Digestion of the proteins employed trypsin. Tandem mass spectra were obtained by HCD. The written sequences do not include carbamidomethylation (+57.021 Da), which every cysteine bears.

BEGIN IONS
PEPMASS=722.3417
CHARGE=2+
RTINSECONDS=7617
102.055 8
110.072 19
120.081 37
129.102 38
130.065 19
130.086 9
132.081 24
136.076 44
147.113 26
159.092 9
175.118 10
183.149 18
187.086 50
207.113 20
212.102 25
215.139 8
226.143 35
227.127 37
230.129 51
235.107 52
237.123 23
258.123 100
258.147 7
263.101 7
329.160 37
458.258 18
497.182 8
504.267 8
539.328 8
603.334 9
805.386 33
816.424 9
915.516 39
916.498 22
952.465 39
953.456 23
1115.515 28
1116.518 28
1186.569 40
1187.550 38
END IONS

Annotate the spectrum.
- 147.113: y1 +K
- 504.267: y4 +DLE
- 603.334: y5 +V
- 805.386: y7 +SD
- 952.465: y8 +F
- 1115.515: y9 +Y
- 1186.569: y10 +A
- 258.123: b2 +AW
- 329.160: b3 +A
- 129.102: y1-H2O
- 130.086: y1-NH3
- 258.147: y2-H2O
- 230.129: a2
- 207.113: int(AY-CO)
- 235.107: int(AY)
- 102.055: imm. E
- 120.081: imm. F
- 136.076: imm. Y
- 159.092: imm. W
- 1116.518: y9 iso1

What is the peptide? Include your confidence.
1. AWAYFSDVDLEK (0.99)

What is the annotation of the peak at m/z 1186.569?
At m/z 1186.569: y10, corresponding to the last 10 residues (AYFSDVDLEK), charge 1+.

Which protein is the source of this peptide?
Coagulation factor VIII (F8, P00451), residues 1853 to 1864.

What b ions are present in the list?
b2 and b3.